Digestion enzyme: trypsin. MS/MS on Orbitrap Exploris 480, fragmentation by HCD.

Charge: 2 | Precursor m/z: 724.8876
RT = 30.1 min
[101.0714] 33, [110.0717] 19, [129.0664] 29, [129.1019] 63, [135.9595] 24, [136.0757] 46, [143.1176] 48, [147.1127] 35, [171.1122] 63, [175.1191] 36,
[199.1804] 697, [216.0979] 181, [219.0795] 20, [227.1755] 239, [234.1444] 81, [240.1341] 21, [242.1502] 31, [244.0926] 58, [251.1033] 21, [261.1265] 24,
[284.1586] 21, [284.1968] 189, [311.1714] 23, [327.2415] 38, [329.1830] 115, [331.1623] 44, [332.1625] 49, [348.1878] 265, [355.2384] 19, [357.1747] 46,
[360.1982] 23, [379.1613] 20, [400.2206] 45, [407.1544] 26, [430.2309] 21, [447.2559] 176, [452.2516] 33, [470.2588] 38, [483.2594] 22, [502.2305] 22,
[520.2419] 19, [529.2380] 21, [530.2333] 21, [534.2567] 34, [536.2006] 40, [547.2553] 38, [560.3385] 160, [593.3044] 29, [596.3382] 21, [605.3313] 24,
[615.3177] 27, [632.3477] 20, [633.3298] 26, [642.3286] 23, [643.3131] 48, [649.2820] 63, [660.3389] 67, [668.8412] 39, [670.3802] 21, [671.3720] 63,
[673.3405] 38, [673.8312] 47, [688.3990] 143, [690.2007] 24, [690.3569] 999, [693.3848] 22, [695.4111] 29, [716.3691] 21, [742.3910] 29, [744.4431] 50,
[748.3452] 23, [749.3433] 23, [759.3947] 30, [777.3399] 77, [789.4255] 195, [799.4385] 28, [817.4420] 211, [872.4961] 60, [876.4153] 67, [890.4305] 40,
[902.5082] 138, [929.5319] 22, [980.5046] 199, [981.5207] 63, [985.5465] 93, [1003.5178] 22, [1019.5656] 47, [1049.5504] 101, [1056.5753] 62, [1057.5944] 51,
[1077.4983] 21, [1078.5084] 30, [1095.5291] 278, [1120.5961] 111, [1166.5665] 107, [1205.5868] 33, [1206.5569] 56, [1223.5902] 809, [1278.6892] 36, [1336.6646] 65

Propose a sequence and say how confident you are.
TNLAM[Oxidation]LVPPASYR
Assignment confidence: strong
Close rivals: none

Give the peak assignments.
175.1191 y1 +R
593.3044 y5
690.3569 y6 +P
789.4255 y7 +V
902.5082 y8 +L
1049.5504 y9 +M[Oxidation]
216.0979 b2 +TN
329.1830 b3 +L
400.2206 b4 +A
547.2553 b5 +M[Oxidation]
660.3389 b6 +L
985.5465 y9-CH4SO
311.1714 b3-H2O
483.2594 b5-CH4SO
530.2333 b5-NH3
596.3382 b6-CH4SO
642.3286 b6-H2O
643.3131 b6-NH3
695.4111 b7-CH4SO
632.3477 a6
716.3691 prec-NH3^2+
332.1625 LAM[Oxidation] internal
360.1982 M[Oxidation]LV internal
136.0757 imm. Y

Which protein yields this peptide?
Phosphoenolpyruvate carboxykinase [GTP] (pckG, B2URF0), residues 277 to 289.

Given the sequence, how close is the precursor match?
The calculated value is m/z 724.8819, and the resulting error is +7.8 ppm.